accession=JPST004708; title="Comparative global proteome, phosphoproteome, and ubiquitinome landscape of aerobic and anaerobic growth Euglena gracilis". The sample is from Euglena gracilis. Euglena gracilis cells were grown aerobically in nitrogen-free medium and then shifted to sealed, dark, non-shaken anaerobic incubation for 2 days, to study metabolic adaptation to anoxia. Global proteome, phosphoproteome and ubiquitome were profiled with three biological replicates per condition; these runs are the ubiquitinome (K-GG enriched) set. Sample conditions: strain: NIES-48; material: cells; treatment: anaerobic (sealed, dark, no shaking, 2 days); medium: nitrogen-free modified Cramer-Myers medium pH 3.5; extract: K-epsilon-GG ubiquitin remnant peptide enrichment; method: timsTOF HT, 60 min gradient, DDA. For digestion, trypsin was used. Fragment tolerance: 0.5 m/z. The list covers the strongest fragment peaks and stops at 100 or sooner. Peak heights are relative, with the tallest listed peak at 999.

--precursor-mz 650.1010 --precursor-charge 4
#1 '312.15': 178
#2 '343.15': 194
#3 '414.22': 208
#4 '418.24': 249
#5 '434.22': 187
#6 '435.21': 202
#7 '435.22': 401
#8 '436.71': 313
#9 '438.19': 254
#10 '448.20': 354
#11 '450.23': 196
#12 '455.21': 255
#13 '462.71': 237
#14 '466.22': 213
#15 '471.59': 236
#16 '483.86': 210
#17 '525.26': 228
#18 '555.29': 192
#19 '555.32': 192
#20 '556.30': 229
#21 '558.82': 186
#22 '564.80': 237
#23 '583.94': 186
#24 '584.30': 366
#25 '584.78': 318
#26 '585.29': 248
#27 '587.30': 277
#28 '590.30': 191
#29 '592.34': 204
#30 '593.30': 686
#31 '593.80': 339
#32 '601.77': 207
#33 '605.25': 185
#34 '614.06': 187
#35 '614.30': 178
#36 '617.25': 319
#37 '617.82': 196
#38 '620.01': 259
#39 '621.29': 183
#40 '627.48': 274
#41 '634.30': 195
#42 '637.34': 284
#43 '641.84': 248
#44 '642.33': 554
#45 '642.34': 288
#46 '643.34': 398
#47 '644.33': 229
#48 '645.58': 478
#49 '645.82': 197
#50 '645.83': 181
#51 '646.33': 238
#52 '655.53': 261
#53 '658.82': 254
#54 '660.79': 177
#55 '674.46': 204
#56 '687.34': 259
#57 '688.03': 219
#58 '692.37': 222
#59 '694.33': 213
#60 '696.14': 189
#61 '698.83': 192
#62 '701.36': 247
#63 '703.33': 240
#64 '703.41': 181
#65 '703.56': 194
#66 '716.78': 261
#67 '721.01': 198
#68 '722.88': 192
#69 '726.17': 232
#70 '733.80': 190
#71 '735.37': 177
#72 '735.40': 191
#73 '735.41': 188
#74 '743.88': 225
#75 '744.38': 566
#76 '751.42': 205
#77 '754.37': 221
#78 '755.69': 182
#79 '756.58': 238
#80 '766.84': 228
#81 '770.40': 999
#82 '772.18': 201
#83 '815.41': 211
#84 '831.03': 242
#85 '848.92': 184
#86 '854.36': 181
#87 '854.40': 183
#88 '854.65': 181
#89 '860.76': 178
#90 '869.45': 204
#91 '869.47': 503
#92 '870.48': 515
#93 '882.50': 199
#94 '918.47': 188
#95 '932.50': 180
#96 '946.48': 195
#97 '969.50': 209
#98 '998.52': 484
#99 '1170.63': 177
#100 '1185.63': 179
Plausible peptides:
  EIKNGRLAMTAMLGLEVQSHITGK	tentative
  EIKNGRLAMTAMLGLEVQSHLTGK	tentative
Leucine and isoleucine cannot be told apart here.
Neutral mass: 2596.375 Da
Explained peaks (best match):
418.24 → y4
555.32 → y5
642.33 → y6
770.40 → y7
869.47 → y8
435.22 → y8++
998.52 → y9
584.78 → y11++
882.50 → b8
1185.63 → b11
593.30 → b11++
658.82 → b12++
744.38 → b14++
525.26 → b5-NH3
645.58 → parent-H2O++++